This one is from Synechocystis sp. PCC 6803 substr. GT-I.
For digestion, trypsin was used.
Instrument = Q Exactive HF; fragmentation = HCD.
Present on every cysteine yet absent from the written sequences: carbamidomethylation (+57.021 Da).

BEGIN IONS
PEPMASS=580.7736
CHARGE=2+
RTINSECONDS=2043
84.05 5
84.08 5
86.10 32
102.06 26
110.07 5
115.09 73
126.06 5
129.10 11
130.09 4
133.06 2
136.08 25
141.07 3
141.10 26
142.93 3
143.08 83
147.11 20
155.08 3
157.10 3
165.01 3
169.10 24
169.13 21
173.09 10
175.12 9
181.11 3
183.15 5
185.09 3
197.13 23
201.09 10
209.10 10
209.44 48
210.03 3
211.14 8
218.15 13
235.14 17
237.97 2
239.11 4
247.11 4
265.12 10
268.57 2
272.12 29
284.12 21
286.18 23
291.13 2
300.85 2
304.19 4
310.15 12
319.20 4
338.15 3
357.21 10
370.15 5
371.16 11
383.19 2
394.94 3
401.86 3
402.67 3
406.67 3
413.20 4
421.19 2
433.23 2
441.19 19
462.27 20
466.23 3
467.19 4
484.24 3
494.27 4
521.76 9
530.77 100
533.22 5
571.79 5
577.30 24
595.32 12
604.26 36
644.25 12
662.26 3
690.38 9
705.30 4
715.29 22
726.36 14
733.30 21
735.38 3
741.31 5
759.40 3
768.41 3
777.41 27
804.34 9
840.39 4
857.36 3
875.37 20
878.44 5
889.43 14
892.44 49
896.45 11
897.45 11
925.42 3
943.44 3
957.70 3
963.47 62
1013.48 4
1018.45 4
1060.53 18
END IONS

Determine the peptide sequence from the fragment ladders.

The 2+ precursor ion, m/z 580.7736, has neutral mass 1159.533 Da.

Series: y; read from: C-terminus; start: water plus a proton (19.018):
y 286.18: +267.16 = an unassigned stretch
y 357.21: +71.03 = A
y 494.27: +137.06 = H
y 595.32: +101.05 = T
y 726.36: +131.04 = M
y 889.43: +163.07 = Y
What is left from the last y ion to MH+: 271.11 = perhaps D + R (order unknown)

b fragments, read from the N-terminus, starting with one proton (1.007):
b2 143.08: +142.07 = a mass that would fit A + A
b3 272.12: +129.04 = E
b 804.34: +532.22 = an unassigned stretch
b 875.37: +71.03 = A
Gap between the last b ion and the whole peptide (MH+, less water): 267.16 = an unassigned stretch

What the steps support is [gap 142.07]EYMTHA[gap 267.16]; they leave the rest open.

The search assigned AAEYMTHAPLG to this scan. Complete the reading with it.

- AA: calculated 142.074, observed 142.07
- PLG: calculated 267.158, observed 267.16
The peptide's calculated mass is 1159.533 Da.

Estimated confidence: very strong
What each peak is: 286.18 -> y3 +PLG, 357.21 -> y4 +A, 494.27 -> y5 +H, 595.32 -> y6 +T, 726.36 -> y7 +M, 889.43 -> y8 +Y, 143.08 -> b2 +AA, 272.12 -> b3 +E, 804.34 -> b7, 402.67 -> b7^2, 875.37 -> b8 +A, 857.36 -> b8-H2O, 115.09 -> a2, 310.15 -> internal-THA, 370.15 -> internal-MTH, 441.19 -> internal-MTHA, 533.22 -> internal-YMTH, 84.05 -> imm(E-H2O), 86.10 -> imm(L/I), 102.06 -> imm(E), 110.07 -> imm(H), 136.08 -> imm(Y)